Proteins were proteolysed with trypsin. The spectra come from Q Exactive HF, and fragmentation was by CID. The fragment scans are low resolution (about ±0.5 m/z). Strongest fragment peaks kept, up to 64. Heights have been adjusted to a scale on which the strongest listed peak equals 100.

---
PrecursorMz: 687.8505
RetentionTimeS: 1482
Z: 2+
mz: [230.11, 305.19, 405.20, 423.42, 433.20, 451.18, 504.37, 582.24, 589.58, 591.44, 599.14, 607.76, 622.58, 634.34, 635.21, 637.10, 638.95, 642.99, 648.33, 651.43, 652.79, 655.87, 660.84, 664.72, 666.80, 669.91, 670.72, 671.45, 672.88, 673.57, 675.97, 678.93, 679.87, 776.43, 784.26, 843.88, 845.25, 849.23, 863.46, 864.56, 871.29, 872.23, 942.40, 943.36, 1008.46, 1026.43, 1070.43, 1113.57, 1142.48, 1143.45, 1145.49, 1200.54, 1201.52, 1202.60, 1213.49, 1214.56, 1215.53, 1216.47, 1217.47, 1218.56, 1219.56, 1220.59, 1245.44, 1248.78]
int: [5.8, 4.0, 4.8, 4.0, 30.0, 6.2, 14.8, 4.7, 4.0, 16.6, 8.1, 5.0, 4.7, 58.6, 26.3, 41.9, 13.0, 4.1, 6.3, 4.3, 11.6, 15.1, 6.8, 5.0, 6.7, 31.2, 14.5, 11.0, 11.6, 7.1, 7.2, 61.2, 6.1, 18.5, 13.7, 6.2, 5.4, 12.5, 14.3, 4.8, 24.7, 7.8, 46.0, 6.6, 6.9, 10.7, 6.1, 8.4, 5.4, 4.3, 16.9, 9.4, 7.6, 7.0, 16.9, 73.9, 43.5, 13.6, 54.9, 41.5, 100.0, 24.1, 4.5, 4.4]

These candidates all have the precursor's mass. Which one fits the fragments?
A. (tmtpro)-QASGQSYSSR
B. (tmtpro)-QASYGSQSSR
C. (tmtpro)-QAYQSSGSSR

Option A, (tmtpro)-QASGQSYSSR.

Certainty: 99%
Marked peaks: 599.14 = y5, 784.26 = y7, 871.29 = y8, 942.40 = y9, 433.20 = b1, 504.37 = b2, 591.44 = b3, 648.33 = b4, 776.43 = b5, 863.46 = b6, 1026.43 = b7, 1113.57 = b8, 1200.54 = b9, 582.24 = y5-NH3, 1008.46 = b7-H2O, 405.20 = a1, 678.93 = p-H2O++, 864.56 = b6 isotope, 872.23 = y8 isotope, 943.36 = y9 isotope, 1201.52 = b9 isotope